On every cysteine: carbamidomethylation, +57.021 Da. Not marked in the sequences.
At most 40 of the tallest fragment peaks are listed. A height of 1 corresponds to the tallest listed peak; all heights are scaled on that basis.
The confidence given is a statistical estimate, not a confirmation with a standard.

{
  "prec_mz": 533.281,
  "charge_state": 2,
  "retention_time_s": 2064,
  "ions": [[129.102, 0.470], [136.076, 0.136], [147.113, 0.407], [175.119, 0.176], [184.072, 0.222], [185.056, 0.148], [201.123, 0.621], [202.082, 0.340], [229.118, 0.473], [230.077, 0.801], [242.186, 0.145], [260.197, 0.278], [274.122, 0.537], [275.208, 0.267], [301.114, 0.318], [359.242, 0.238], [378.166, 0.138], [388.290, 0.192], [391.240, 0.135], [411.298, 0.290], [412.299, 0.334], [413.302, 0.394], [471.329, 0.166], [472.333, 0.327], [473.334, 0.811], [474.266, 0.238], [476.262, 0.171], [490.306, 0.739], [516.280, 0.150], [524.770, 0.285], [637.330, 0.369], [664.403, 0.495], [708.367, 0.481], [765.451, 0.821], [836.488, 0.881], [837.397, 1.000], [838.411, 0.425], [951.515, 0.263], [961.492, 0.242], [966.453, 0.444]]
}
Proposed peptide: NDATFEIKK 0.99
Modified residues: none
Chemical formula: C47H76N12O16
Monoisotopic mass: 1064.5502 Da
Bonds covered: 7 of 8
Protein: Pyruvate dehydrogenase E1 component subunit alpha, somatic form, mitochondrial (Pdha1, P35486)
Location: 32-40
Measured neutral mass: 1064.547 Da
Peptide ends: one end was not made by the enzyme
Order not fixed by the main ion series: F5-E6
Ions assigned: 836.488 = y(7); 765.451 = y(6); 230.077 = b(2); 664.403 = y(5); 129.102 = y(1)-H2O; 147.113 = y(1); 202.082 = a(2); 301.114 = b(3); 524.770 = prec-NH3^2+; 275.208 = y(2); 951.515 = y(8); 388.290 = y(3); 476.262 = y(8)^2+; 378.166 = int TFE

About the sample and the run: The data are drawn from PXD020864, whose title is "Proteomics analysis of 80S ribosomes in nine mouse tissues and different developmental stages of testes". The biological material was derived from Mus musculus. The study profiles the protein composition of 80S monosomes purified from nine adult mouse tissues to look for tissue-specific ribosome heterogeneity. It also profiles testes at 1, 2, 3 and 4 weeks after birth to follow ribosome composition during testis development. Digestion of the proteins employed trypsin. The mass spectrometer used was Orbitrap Fusion Lumos, with HCD as the fragmentation method.